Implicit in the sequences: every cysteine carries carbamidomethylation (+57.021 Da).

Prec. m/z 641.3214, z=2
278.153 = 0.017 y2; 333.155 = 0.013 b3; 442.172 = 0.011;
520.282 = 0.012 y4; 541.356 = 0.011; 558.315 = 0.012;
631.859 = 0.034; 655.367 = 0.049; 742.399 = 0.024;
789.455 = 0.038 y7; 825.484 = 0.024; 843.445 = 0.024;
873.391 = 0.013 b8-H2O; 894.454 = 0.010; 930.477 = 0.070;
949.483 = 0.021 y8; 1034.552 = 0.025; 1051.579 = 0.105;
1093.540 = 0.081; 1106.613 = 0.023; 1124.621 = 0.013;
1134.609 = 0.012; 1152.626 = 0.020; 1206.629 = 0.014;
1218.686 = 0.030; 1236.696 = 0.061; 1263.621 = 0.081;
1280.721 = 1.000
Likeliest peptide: QGFCGIVEIMK - 0.85; or something unlisted - 0.15
Molecular formula: C56H92N14O16S2
Monoisotopic mass: 1280.6257 Da
Precursor error: +2.0 ppm
Explained intensity: 6%
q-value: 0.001
Source protein: Vitellogenin (NEMVEDRAFT_v1g205229, A7S177)
Species: Nematostella vectensis
Measured neutral mass: 1280.628 Da
Termini: one end was not made by the enzyme

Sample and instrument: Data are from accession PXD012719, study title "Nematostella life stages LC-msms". Origin (species): Nematostella vectensis. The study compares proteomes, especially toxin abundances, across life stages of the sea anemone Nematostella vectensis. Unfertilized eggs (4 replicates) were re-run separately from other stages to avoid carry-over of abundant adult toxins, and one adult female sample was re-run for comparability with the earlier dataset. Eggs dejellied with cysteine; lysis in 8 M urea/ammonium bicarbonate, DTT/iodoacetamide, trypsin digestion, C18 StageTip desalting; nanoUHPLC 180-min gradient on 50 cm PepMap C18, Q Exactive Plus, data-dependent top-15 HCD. For digestion, trypsin was used. These are deconvoluted peaks, so an ion of higher charge, the precursor included, can appear at its 1+ m/z.